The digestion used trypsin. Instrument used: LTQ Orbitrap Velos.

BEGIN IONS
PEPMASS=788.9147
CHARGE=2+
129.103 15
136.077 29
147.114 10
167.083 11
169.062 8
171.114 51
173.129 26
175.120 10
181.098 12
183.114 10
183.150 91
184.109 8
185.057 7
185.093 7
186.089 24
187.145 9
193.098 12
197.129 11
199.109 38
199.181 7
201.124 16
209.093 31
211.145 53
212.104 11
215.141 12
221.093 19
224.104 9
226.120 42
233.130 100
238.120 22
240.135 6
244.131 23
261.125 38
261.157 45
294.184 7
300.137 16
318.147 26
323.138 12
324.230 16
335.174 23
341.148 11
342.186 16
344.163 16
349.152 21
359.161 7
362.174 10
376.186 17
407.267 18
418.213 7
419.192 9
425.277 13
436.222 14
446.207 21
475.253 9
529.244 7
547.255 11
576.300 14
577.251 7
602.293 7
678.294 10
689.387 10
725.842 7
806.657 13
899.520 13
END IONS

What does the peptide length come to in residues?
14 residues in total.

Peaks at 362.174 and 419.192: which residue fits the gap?
The difference is 57.018, which corresponds to glycine (G), residue mass 57.021.

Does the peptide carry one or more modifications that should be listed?
No.

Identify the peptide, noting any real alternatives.
TPYGQMPILTVDNK
Confidence in the match: near certain

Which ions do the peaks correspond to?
[(129.103, "y1-H2O"), (136.077, "immonium Y"), (147.114, "y1"), (171.114, "a2"), (181.098, "b2-H2O"), (199.109, "b2"), (244.131, "y2-NH3"), (261.157, "y2"), (318.147, "internal PYG"), (324.230, "internal PIL"), (342.186, "internal MPI"), (344.163, "b3-H2O"), (349.152, "internal YGQ"), (359.161, "y3-NH3"), (362.174, "b3"), (376.186, "y3"), (419.192, "b4"), (425.277, "internal PILT"), (446.207, "internal PYGQ"), (475.253, "y4"), (529.244, "b5-H2O"), (547.255, "b5"), (576.300, "y5"), (577.251, "internal PYGQM"), (678.294, "b6"), (689.387, "y6"), (899.520, "y8")]

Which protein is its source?
Prostaglandin-H2 D-isomerase / glutathione transferase (MGAL_10B084546, A0A8B6DUI6), residues 47 to 60 (shared; other genes: 1).

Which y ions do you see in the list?
y1, y2, y3, y4, y5, y6 and y8.